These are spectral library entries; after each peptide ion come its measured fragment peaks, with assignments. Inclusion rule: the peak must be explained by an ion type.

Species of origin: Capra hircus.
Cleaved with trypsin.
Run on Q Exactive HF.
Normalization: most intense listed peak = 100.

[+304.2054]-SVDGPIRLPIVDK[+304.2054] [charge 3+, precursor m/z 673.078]
Peak: 305.209 / 28 [intact tag]
Peak: 392.242 / 43 [b1]
Peak: 451.315 / 60 [y1]
Peak: 515.304 / 35 [b7²⁺]
Peak: 606.335 / 100 [b3]
Peak: 663.361 / 33 [b4]
Peak: 665.412 / 23 [y3]
Peak: 676.911 / 17 [b10²⁺]
Peak: 706.451 / 80 [y10²⁺]
Peak: 783.957 / 26 [b12²⁺]
Peak: 875.556 / 37 [y5]
Probability correct: 0.99

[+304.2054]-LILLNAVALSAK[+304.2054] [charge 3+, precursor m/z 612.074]
Peak: 157.134 / 7 [internal AL-CO]
Peak: 158.093 / 7 [internal NA-CO]
Peak: 171.113 / 6 [internal AV]
Peak: 185.128 / 5 [internal AL]
Peak: 186.088 / 7 [internal NA]
Peak: 227.176 / 6 [internal IL]
Peak: 228.134 / 18 [internal LN]
Peak: 299.172 / 6 [internal LNA]
Peak: 305.211 / 12 [intact tag]
Peak: 341.219 / 6 [internal LLN]
Peak: 418.294 / 55 [b1]
Peak: 451.315 / 41 [y1]
Peak: 503.384 / 7 [a2]
Peak: 522.353 / 27 [y2]
Peak: 531.378 / 75 [b2]
Peak: 609.383 / 40 [y3]
Peak: 616.469 / 5 [a3]
Peak: 644.462 / 100 [b3]
Peak: 722.471 / 13 [y4]
Peak: 757.545 / 44 [b4]
Peak: 793.506 / 20 [y5]
Peak: 871.588 / 40 [b5]
Peak: 942.625 / 45 [b6]
Peak: 1041.689 / 6 [b7]
Probability correct: 0.90

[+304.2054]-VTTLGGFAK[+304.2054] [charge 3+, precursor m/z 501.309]
Peak: 376.283 / 13 [a1]
Peak: 404.277 / 100 [b1]
Peak: 451.315 / 98 [y1]
Peak: 487.311 / 43 [b2-H2O]
Peak: 505.327 / 29 [b2]
Peak: 522.352 / 82 [y2]
Peak: 588.364 / 67 [b3-H2O]
Peak: 606.373 / 59 [b3]
Peak: 776.477 / 18 [b5]
Peak: 783.458 / 14 [y5]
Peak: 833.504 / 33 [b6]
Probability correct: 0.99

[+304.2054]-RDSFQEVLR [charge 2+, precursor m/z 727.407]
Peak: 112.087 / 14 [imm(R-NH3)]
Peak: 158.093 / 17 [y1-NH3]
Peak: 175.119 / 100 [y1]
Peak: 271.176 / 16 [y2-NH3]
Peak: 387.273 / 19 [y3]
Peak: 469.753 / 20 [b5²⁺]
Peak: 534.272 / 44 [b6²⁺]
Peak: 559.307 / 13 [b2-NH3]
Peak: 576.334 / 13 [b2]
Peak: 646.340 / 10 [b3-NH3]
Peak: 718.900 / 22 [parent-NH3²⁺]
Peak: 878.474 / 23 [y7]
Peak: 1050.512 / 9 [b6-NH3]
Peak: 1051.511 / 11 [b6-NH3 isotope]
Peak: 1067.545 / 21 [b6]
Probability correct: 0.99

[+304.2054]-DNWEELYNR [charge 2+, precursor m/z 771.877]
Peak: 102.055 / 25 [imm(E)]
Peak: 112.087 / 20 [imm(R-NH3)]
Peak: 136.076 / 72 [imm(Y)]
Peak: 158.093 / 29 [y1-NH3]
Peak: 159.091 / 46 [imm(W)]
Peak: 175.119 / 100 [y1]
Peak: 272.136 / 39 [y2-NH3]
Peak: 420.235 / 90 [b1]
Peak: 435.200 / 25 [y3-NH3]
Peak: 452.227 / 25 [y3]
Peak: 534.279 / 37 [b2]
Peak: 565.310 / 60 [y4]
Peak: 692.362 / 23 [a3]
Peak: 694.352 / 48 [y5]
Peak: 823.395 / 32 [y6]
Peak: 849.408 / 33 [b4]
Peak: 978.448 / 54 [b5]
Peak: 1009.475 / 23 [y7]
Peak: 1106.487 / 39 [y8-NH3]
Peak: 1123.520 / 83 [y8]
Probability correct: 0.99

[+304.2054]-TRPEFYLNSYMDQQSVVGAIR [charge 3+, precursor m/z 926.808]
Peak: 136.076 / 100 [imm(Y)]
Peak: 175.119 / 50 [y1]
Peak: 271.179 / 16 [y2-NH3]
Peak: 288.204 / 13 [y2]
Peak: 394.731 / 36 [b4²⁺]
Peak: 416.265 / 34 [y4]
Peak: 468.265 / 35 [b5²⁺]
Peak: 515.332 / 30 [y5]
Peak: 549.797 / 62 [b6²⁺]
Peak: 606.338 / 32 [b7²⁺]
Peak: 614.398 / 25 [y6]
Peak: 663.362 / 65 [b8²⁺]
Peak: 697.870 / 33 [b9-H2O²⁺]
Peak: 701.426 / 46 [y7]
Peak: 706.873 / 28 [b9²⁺]
Peak: 779.899 / 15 [b10-NH3²⁺]
Peak: 829.495 / 32 [y8]
Peak: 911.447 / 20 [b12²⁺]
Peak: 935.521 / 19 [b5]
Peak: 940.520 / 23 [y9-NH3]
Peak: 957.547 / 29 [y9]
Peak: 1072.575 / 42 [y10]
Peak: 1098.584 / 27 [b6]
Peak: 1203.621 / 30 [y11]
Probability correct: 0.99